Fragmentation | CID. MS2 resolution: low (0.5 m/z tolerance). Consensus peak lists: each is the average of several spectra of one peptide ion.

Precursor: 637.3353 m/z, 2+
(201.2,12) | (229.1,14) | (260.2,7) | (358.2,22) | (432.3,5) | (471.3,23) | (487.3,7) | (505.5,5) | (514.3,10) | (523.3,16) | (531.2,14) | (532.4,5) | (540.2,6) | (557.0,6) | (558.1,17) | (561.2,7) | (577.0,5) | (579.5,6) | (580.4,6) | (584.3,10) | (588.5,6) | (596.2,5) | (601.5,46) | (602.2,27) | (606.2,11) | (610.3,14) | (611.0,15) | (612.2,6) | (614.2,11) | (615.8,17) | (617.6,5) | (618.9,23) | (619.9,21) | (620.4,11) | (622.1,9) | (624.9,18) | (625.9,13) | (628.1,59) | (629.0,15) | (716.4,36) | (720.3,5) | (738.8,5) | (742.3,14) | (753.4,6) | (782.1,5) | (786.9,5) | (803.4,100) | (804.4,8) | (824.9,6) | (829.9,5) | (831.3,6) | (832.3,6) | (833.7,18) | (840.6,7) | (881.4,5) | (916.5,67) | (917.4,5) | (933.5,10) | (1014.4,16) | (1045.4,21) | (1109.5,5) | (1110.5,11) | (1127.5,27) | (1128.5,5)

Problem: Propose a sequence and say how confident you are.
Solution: DLELSDNNLLK, almost certain, 99%

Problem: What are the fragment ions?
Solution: 803.4 y7, 916.5 y8, 628.1 precursor-H2O 2+, 601.5 y5, 716.4 y6, 1127.5 b10, 471.3 b4, 358.2 b3, 1045.4 y9, 558.1 b5, 523.3 y9 2+, 1014.4 b9, 229.1 b2, 201.2 a2, 1110.5 b10-NH3, 584.3 y5-NH3, 804.4 y7 13C, 260.2 y2, 487.3 y4, 540.2 b5-H2O, 1109.5 b10-H2O, 1128.5 b10 13C, 917.4 y8 13C

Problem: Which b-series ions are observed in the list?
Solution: b2, b3, b4, b5, b9 and b10.